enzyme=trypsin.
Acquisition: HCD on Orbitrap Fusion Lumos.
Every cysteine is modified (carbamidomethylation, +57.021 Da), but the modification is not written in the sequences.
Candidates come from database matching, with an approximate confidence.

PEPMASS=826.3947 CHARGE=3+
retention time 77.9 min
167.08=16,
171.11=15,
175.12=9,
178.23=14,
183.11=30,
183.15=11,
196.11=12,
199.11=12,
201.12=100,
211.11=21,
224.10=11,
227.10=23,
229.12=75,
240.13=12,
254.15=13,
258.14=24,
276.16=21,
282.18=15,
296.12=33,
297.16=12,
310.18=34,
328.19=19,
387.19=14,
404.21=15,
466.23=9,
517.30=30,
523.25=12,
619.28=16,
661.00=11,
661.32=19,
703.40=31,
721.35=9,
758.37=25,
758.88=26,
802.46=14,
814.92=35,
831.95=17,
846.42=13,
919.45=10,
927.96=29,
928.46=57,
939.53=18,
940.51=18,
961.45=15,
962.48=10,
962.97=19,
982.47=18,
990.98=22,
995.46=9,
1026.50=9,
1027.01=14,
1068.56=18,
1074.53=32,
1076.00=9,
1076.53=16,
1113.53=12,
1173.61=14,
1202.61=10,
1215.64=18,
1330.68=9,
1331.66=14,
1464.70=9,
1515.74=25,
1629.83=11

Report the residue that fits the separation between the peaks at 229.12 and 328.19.
Here the gap is 99.07, a match for valine (V) with its residue mass of 99.07.

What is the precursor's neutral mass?
2476.162 Da [(m/z − 1.00728) × 3].

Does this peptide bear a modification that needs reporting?
Yes, it bears phosphorylation on S6.

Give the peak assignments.
171.11: VA internal, 199.11: PE-CO internal, 201.12: a2, 211.11: b2-H2O, 227.10: PE internal, 229.12: b2, 258.14: y2-H2O, 276.16: y2, 310.18: b3-H2O, 328.19: b3, 387.19: y3-NH3, 404.21: y3, 517.30: y4, 703.40: y6, 721.35: y12-NH3^2, 758.37: y13^2, 758.88: y13^2 isotope, 802.46: y7, 814.92: y14^2, 919.45: y16-NH3^2, 927.96: y16^2, 928.46: y16^2 isotope, 939.53: y8, 962.48: y17-H3PO4^2, 962.97: y17-H3PO4^2 isotope, 990.98: y18-H3PO4^2, 1026.50: y19-H3PO4^2, 1027.01: y19-H3PO4^2 isotope, 1068.56: y9, 1215.64: y10, 1330.68: y11, 1515.74: y13

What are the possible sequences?
- EVVAGS[+79.9663]PELGQDFEHVSVLQEK, 0.99